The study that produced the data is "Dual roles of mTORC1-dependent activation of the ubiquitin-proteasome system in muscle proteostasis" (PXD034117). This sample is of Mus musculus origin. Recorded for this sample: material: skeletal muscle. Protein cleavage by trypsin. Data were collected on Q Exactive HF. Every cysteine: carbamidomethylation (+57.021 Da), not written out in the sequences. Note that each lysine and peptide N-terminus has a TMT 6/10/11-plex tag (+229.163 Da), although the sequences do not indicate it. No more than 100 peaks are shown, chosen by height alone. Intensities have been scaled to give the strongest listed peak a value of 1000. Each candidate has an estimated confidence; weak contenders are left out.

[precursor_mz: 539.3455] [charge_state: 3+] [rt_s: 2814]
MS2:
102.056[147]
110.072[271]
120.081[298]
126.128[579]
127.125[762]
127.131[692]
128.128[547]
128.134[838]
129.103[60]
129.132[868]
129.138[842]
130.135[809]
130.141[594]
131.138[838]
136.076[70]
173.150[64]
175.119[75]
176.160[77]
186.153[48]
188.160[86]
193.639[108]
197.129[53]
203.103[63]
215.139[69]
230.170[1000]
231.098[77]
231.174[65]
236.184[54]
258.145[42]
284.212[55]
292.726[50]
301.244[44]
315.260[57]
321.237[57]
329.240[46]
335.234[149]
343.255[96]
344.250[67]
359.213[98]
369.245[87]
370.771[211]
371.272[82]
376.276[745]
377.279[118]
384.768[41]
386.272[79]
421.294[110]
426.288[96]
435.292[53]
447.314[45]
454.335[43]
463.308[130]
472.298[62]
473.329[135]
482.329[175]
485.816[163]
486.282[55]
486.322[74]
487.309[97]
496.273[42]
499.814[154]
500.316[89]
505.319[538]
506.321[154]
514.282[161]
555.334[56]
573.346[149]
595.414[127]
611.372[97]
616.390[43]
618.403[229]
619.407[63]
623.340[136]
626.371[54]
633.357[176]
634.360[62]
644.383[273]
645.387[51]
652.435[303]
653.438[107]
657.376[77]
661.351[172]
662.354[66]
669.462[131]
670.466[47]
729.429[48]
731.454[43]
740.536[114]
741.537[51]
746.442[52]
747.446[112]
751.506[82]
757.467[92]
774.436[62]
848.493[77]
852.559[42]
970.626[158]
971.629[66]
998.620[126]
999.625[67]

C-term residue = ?
Lysine (K).

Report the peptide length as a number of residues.
10 residues.

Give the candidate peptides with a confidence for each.
  RLIGVTEIEK 99%

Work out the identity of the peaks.
mz,ion
102.056,immonium E
126.128,reporter ion
127.125,reporter ion
127.131,reporter ion
128.128,reporter ion
128.134,reporter ion
129.132,reporter ion
129.138,reporter ion
130.135,reporter ion
130.141,reporter ion
131.138,reporter ion
193.639,b1^2
230.170,intact tag
231.174,intact tag isotope
258.145,int GVT
335.234,b4^2
376.276,y1
377.279,y1 isotope
384.768,b5^2
386.272,b1
426.288,b6-H2O^2
435.292,b6^2
482.329,b2-NH3
487.309,y2-H2O
499.814,b7^2
500.316,b7^2 isotope
505.319,y2
506.321,y2 isotope
595.414,b3-NH3
618.403,y3
619.407,y3 isotope
652.435,b4-NH3
653.438,b4-NH3 isotope
669.462,b4
670.466,b4 isotope
729.429,y4-H2O
747.446,y4
751.506,b5-NH3
848.493,y5
852.559,b6-NH3
970.626,a7
971.629,a7 isotope
998.620,b7
999.625,b7 isotope

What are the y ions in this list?
y1, y2, y3, y4 and y5.

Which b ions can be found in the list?
b1, b4, b5, b6 and b7.

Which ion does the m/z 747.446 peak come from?
Ion y4 is the peak at m/z 747.446: the last 4 residues (EIEK), charge 1+.

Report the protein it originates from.
1-acyl-sn-glycerol-3-phosphate acyltransferase gamma (Agpat3, Q9D517), residues 354 to 363.